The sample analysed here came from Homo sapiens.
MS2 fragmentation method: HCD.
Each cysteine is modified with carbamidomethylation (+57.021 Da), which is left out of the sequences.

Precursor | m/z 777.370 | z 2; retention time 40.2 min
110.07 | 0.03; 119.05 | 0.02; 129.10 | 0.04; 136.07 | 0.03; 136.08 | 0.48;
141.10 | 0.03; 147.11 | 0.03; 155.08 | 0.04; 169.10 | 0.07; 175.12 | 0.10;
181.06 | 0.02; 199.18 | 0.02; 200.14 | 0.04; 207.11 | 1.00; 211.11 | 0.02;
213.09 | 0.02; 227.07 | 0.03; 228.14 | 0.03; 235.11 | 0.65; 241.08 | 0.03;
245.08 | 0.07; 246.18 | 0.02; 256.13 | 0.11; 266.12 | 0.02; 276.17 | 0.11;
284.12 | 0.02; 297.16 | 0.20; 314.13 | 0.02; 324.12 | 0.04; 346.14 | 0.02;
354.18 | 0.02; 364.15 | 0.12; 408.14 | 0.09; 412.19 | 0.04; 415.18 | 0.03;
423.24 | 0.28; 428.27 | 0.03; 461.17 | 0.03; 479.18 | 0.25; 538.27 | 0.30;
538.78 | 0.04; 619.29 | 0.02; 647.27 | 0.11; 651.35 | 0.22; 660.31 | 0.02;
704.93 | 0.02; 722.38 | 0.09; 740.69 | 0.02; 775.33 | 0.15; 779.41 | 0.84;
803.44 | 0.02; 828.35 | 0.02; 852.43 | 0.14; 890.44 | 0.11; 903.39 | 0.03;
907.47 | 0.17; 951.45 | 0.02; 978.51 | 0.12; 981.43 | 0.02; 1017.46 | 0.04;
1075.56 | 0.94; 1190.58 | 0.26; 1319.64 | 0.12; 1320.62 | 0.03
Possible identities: {"AYEDPAQGALDFTR": "99%"}
PTMs: none
Protein's organism: Homo sapiens
Measured neutral mass: 1552.725 Da
Residues the ladder does not order: A1-Y2, L10-D11
Assigned peaks: 207.11 is a2 | 1075.56 is y10 | 779.41 is y7 | 235.11 is b2 | 136.08 is Imm-Y | 423.24 is y3 | 1190.58 is y11 | 479.18 is b4 | 651.35 is y5 | 297.16 is int. PAQ | 907.47 is y8 | 775.33 is b7 | 364.15 is b3 | 978.51 is y9 | 1319.64 is y12 | 276.17 is y2 | 890.44 is y8-17 | 647.27 is b6 | 175.12 is y1 | 722.38 is y6 | 408.14 is int. YED | 245.08 is int. ED | 169.10 is int. PA | 412.19 is int. DPAQ | 227.07 is int. ED-18 | 141.10 is int. PA-28 | 903.39 is b9 | 461.17 is b4-18 | 346.14 is b3-18 | 284.12 is int. DPA | 213.09 is int. DP | 354.18 is int. PAQG